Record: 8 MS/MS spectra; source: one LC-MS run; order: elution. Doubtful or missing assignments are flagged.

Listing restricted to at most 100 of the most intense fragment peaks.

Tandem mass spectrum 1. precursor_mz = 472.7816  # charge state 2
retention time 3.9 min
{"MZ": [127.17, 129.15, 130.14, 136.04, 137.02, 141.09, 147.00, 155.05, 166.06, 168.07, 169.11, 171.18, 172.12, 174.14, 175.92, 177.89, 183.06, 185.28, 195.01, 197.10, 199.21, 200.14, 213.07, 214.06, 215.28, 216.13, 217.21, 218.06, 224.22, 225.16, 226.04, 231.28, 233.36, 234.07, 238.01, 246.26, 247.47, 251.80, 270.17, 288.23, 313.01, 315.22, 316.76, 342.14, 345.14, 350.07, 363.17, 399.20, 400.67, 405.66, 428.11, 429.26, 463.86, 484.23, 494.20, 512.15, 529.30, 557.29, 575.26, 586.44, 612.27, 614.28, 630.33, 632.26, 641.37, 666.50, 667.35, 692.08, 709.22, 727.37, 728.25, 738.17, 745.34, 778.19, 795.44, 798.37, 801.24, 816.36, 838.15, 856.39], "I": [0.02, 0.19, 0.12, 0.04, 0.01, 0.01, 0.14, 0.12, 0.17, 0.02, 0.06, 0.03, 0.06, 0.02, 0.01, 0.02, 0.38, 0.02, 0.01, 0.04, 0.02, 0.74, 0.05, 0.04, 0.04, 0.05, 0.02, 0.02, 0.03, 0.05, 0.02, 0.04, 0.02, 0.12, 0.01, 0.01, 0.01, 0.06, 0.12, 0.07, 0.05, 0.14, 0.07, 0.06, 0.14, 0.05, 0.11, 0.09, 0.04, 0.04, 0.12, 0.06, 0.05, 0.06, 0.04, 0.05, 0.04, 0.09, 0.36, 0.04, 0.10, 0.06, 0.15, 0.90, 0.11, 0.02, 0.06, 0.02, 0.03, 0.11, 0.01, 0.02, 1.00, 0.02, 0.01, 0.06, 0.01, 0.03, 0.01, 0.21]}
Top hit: KAIGNKDAK, fairly confident, 95%
Matched intensity: 54%
Bonds covered: 8 of 8
Peak annotations: 147.00 is y_1 | 575.26 is y_5 | 288.23 is y_5²⁺ | 632.26 is y_6 | 745.34 is y_7 | 816.36 is y_8 | 200.14 is b_2 | 484.23 is b_5 | 612.27 is b_6 | 727.37 is b_7 | 557.29 is y_5-H2O | 614.28 is y_6-H2O | 183.06 is b_2-NH3 | 172.12 is a_2 | 463.86 is prec-H2O²⁺

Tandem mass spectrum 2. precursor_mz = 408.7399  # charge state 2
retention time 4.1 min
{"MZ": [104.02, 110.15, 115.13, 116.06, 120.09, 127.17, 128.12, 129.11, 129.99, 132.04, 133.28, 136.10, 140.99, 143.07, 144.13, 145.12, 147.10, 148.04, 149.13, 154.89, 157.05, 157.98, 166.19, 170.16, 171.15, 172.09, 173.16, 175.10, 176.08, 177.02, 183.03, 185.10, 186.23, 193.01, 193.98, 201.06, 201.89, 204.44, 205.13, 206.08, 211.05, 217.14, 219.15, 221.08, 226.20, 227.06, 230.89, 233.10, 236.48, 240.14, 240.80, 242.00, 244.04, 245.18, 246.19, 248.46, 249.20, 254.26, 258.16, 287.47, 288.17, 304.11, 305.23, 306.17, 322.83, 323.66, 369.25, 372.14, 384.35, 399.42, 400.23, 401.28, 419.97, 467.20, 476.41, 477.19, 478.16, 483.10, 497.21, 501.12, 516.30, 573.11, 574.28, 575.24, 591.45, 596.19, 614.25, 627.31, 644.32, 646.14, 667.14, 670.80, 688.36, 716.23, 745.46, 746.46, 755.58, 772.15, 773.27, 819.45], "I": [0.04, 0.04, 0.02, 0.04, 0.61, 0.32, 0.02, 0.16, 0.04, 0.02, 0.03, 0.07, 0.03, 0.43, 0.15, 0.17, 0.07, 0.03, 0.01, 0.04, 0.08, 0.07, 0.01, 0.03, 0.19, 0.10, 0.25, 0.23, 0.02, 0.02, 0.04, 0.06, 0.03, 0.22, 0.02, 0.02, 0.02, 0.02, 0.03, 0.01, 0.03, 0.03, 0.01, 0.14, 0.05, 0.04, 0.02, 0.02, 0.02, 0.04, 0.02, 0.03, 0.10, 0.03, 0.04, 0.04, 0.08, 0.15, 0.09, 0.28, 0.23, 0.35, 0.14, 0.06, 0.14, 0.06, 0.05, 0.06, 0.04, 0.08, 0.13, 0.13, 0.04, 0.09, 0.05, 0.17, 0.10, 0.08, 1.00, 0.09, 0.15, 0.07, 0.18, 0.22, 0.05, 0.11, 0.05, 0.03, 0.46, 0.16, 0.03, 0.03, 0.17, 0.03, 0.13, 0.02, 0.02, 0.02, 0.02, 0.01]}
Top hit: ATFPRPK, confident, 98%
Matched intensity: 34%
Bonds covered: 6 of 6
Peak annotations: 147.10 is y_1 | 244.04 is y_2 | 400.23 is y_3 | 497.21 is y_4 | 249.20 is y_4²⁺ | 644.32 is y_5 | 322.83 is y_5²⁺ | 745.46 is y_6 | 173.16 is b_2 | 129.11 is y_1-H2O | 226.20 is y_2-H2O | 627.31 is y_5-NH3 | 145.12 is a_2 | 120.09 is F immonium | 746.46 is y_6+i

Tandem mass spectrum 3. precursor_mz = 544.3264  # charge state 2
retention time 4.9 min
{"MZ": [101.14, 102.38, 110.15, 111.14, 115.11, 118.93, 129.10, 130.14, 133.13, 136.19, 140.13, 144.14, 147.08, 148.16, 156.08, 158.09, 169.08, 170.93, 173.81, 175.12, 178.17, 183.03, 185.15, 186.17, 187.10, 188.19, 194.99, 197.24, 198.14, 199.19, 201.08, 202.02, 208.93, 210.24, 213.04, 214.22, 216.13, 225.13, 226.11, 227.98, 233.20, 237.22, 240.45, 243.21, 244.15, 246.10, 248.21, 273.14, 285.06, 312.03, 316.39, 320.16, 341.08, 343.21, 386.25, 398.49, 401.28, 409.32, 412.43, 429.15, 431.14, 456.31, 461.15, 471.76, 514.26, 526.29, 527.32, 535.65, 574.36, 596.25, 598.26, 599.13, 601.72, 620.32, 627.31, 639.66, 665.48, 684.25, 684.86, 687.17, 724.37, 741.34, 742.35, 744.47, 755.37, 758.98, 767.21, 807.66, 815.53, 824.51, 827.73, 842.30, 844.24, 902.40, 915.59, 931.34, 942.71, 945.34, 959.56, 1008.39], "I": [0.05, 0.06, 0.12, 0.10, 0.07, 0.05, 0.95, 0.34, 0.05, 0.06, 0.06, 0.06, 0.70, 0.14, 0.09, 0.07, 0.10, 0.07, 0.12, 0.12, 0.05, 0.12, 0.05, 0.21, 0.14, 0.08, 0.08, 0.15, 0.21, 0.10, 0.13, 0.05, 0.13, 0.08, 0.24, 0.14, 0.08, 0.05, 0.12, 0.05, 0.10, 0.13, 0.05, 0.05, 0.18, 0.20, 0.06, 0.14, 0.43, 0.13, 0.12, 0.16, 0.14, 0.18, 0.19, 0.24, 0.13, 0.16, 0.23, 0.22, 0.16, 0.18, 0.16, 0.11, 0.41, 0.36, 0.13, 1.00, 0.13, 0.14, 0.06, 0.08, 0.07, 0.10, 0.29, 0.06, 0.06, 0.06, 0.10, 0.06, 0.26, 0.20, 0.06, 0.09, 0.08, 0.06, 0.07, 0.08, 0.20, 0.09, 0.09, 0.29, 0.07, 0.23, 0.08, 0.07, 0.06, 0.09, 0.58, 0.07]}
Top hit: KGSGAILNTVK, confident, 99%
Matched intensity: 41%
Bonds covered: 9 of 10
Peak annotations: 147.08 is y_1 | 246.10 is y_2 | 461.15 is y_4 | 574.36 is y_5 | 815.53 is y_8 | 902.40 is y_9 | 959.56 is y_10 | 186.17 is b_2 | 273.14 is b_3 | 401.28 is b_5 | 514.26 is b_6 | 627.31 is b_7 | 741.34 is b_8 | 129.10 is y_1-H2O | 169.08 is b_2-NH3 | 312.03 is b_4-H2O | 724.37 is b_8-NH3 | 824.51 is b_9-H2O | 101.14 is a_1 | 158.09 is a_2 | 535.65 is prec-H2O²⁺ | 742.35 is b_8+i

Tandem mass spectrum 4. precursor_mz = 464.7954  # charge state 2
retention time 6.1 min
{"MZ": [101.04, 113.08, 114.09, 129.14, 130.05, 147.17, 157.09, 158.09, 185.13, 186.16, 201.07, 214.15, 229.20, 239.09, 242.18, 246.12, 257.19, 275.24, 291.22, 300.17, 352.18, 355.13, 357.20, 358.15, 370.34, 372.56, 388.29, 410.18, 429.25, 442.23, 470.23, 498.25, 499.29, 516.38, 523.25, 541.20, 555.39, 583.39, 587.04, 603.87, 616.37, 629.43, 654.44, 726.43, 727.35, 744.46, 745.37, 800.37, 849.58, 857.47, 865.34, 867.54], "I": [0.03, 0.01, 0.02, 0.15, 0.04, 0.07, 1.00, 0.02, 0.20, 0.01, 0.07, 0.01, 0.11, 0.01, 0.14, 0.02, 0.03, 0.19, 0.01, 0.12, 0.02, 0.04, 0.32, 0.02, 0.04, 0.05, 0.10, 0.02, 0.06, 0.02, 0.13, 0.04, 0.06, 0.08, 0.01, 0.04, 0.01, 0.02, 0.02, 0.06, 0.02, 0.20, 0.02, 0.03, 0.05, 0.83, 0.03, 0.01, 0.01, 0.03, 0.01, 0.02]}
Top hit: AIDLQIKK, leaning, 75% / ALDLQIKK, doubtful, 20%
Leucine and isoleucine cannot be told apart here.
Peak annotations, assuming the first: 147.17 is y_1 | 275.24 is y_2 | 388.29 is y_3 | 516.38 is y_4 | 629.43 is y_5 | 744.46 is y_6 | 857.47 is y_7 | 429.25 is y_7²⁺ | 185.13 is b_2 | 300.17 is b_3 | 541.20 is b_5 | 129.14 is y_1-H2O | 257.19 is y_2-H2O | 370.34 is y_3-H2O | 498.25 is y_4-H2O | 499.29 is y_4-NH3 | 726.43 is y_6-H2O | 727.35 is y_6-NH3 | 157.09 is a_2 | 745.37 is y_6+i

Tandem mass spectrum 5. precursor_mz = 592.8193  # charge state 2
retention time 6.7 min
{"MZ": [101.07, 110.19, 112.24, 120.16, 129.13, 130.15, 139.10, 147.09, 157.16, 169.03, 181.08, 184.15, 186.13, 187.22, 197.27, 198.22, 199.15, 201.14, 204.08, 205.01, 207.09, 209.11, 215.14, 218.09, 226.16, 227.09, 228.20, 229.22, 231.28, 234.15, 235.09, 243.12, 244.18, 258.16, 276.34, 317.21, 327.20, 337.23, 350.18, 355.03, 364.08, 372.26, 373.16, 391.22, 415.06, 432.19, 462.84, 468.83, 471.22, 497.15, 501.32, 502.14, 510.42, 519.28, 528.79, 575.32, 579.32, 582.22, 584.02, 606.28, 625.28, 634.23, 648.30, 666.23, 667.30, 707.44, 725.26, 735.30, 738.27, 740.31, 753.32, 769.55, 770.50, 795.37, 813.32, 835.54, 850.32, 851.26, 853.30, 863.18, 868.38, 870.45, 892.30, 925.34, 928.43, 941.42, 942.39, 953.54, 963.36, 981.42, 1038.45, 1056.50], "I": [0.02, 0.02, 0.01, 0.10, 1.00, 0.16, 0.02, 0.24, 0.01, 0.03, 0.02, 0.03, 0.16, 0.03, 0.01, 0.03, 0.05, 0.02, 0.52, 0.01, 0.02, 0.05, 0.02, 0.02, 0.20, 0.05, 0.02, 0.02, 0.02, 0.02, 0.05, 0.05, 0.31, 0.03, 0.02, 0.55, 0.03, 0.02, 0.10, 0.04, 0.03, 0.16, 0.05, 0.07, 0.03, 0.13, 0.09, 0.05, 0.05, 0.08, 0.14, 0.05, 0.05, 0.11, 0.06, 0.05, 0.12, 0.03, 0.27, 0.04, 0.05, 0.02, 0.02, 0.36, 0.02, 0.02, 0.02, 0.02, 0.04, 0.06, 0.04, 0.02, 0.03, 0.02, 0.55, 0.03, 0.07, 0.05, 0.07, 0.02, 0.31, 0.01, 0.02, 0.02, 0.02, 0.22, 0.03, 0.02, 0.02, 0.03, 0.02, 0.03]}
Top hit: KDKFSFDLGK, confident, 99%
Matched intensity: 75%
Bonds covered: 9 of 9
Peak annotations: 147.09 is y_1 | 204.08 is y_2 | 317.21 is y_3 | 432.19 is y_4 | 579.32 is y_5 | 666.23 is y_6 | 813.32 is y_7 | 941.42 is y_8 | 471.22 is y_8²⁺ | 1056.50 is y_9 | 528.79 is y_9²⁺ | 244.18 is b_2 | 372.26 is b_3 | 519.28 is b_4 | 606.28 is b_5 | 753.32 is b_6 | 868.38 is b_7 | 981.42 is b_8 | 129.13 is y_1-H2O | 186.13 is y_2-H2O | 648.30 is y_6-H2O | 795.37 is y_7-H2O | 226.16 is b_2-H2O | 501.32 is b_4-H2O | 735.30 is b_6-H2O | 850.32 is b_7-H2O | 101.07 is a_1 | 584.02 is prec-H2O²⁺ | 120.16 is F immonium | 373.16 is b_3+i | 502.14 is b_4-H2O+i | 667.30 is y_6+i | 942.39 is y_8+i

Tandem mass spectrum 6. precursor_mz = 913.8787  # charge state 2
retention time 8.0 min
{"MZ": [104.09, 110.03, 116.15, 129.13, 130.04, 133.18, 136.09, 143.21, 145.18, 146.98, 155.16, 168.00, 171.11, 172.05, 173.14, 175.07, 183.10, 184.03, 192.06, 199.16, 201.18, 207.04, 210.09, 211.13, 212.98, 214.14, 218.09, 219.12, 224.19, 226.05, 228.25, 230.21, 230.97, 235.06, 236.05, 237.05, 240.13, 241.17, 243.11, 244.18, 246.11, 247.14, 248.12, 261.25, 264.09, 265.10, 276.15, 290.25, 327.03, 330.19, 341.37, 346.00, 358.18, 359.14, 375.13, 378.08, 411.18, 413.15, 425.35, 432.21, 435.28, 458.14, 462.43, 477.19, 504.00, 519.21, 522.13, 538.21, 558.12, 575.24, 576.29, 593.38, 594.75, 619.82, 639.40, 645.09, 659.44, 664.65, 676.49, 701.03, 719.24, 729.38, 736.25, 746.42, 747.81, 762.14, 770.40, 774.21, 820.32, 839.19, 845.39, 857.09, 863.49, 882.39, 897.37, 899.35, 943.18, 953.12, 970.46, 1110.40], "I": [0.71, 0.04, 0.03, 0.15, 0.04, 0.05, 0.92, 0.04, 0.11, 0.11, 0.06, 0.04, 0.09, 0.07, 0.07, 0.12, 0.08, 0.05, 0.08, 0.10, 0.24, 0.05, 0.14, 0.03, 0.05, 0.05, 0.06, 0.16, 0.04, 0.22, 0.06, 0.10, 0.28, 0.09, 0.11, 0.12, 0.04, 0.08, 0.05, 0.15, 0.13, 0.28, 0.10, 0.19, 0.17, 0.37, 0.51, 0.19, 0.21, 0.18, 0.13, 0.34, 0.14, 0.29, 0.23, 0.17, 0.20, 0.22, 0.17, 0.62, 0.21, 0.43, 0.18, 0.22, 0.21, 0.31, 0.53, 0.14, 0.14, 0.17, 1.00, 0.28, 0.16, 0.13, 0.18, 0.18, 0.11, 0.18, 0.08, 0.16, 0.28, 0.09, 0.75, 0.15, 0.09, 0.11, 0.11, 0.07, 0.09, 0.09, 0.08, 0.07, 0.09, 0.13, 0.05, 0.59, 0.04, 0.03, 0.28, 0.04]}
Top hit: SGMYTVAM(+15.99)AYC(+57.02)GSGNNK, confident, 99%
Matched intensity: 44%
Bonds covered: 12 of 16
Peak annotations: 146.98 is y_1 | 261.25 is y_2 | 375.13 is y_3 | 432.21 is y_4 | 519.21 is y_5 | 576.29 is y_6 | 736.25 is y_7 | 899.35 is y_8 | 970.46 is y_9 | 594.75 is y_11²⁺ | 145.18 is b_2 | 276.15 is b_3 | 639.40 is b_6 | 129.13 is y_1-H2O | 243.11 is y_2-H2O | 358.18 is y_3-NH3 | 719.24 is y_7-NH3 | 522.13 is b_5-H2O | 411.18 is a_4 | 104.09 is M immonium | 136.09 is Y immonium

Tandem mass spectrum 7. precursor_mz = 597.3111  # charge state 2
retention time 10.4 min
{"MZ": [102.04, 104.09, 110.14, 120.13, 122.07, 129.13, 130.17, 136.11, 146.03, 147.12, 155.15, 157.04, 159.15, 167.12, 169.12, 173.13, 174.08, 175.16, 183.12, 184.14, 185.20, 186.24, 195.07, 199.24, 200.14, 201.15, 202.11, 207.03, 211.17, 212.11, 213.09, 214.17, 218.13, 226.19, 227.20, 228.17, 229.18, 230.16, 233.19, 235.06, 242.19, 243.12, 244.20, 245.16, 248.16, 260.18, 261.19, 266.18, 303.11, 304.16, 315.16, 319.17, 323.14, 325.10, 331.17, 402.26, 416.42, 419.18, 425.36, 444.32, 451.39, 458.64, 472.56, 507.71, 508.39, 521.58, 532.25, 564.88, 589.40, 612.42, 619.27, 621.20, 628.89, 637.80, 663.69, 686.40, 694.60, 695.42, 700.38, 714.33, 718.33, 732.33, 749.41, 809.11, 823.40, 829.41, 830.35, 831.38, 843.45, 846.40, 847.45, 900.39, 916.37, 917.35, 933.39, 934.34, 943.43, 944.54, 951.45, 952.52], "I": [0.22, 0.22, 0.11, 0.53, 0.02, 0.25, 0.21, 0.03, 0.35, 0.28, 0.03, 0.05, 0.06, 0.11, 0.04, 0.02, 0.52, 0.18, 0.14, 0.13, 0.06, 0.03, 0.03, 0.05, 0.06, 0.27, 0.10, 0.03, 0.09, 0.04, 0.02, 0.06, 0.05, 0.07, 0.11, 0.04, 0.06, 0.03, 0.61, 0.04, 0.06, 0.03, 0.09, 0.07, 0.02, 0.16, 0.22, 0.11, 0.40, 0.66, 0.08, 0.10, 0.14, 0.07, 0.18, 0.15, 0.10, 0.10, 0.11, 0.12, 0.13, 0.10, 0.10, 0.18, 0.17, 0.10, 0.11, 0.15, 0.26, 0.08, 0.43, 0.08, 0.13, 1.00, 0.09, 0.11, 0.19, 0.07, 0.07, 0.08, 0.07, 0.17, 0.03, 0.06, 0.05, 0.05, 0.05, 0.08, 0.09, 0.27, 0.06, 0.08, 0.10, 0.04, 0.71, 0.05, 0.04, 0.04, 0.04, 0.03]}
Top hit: IFSNLSLDER, confident, 99%
Matched intensity: 30%
Bonds covered: 7 of 9
Peak annotations: 304.16 is y_2 | 419.18 is y_3 | 532.25 is y_4 | 619.27 is y_5 | 732.33 is y_6 | 846.40 is y_7 | 933.39 is y_8 | 261.19 is b_2 | 157.04 is y_1-H2O | 714.33 is y_6-H2O | 829.41 is y_7-NH3 | 916.37 is y_8-NH3 | 233.19 is a_2 | 120.13 is F immonium | 847.45 is y_7+i | 917.35 is y_8-NH3+i | 934.34 is y_8+i

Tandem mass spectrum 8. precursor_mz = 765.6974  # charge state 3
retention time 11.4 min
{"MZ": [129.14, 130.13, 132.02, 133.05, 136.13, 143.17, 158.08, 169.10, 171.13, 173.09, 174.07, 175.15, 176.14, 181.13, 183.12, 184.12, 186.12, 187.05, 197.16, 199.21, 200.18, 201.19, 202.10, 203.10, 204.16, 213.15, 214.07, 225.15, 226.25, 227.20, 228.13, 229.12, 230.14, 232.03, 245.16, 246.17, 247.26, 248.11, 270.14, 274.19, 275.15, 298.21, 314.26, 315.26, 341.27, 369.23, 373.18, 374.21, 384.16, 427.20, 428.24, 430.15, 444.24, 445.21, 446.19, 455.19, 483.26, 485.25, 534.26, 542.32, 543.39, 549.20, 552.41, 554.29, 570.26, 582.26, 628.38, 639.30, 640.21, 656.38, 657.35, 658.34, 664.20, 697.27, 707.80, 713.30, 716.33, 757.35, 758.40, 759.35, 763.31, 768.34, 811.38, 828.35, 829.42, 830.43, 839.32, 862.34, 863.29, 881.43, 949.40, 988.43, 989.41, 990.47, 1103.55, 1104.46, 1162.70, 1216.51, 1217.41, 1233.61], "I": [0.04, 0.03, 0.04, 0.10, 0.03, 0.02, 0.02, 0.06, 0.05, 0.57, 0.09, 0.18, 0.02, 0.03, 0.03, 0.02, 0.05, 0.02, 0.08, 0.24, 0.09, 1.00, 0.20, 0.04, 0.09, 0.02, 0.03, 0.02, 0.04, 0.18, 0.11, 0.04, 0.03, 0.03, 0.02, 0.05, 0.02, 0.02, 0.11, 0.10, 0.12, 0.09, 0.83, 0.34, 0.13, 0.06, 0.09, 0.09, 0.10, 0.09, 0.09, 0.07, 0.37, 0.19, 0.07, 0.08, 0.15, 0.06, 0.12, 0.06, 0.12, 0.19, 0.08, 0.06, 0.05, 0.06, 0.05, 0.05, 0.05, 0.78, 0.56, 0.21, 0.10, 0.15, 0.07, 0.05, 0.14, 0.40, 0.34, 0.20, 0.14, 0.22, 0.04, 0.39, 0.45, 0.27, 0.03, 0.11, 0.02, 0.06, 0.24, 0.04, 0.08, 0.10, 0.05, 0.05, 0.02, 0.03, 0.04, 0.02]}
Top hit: IIEHYPSEGLDC(+57.02)LAYC(+57.02)GIGK, confident, 99%
Matched intensity: 17%
Bonds covered: 9 of 19
Peak annotations: 204.16 is y_2 | 374.21 is y_4 | 534.26 is y_5 | 697.27 is y_6 | 768.34 is y_7 | 664.20 is y_12²⁺ | 227.20 is b_2 | 656.38 is b_5 | 485.25 is b_8²⁺ | 707.80 is b_12²⁺ | 129.14 is y_1-H2O | 186.12 is y_2-H2O | 199.21 is a_2 | 136.13 is Y immonium

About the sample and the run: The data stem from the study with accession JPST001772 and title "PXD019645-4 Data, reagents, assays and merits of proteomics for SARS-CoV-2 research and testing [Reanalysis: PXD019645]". Cell lysates digested, fractionated, analysed by LC-MS/MS on an Orbitrap Fusion Lumos. The enzyme used for digestion was trypsin. Recorded on Orbitrap Fusion Lumos. Expect fragment mass errors of up to 0.5 m/z.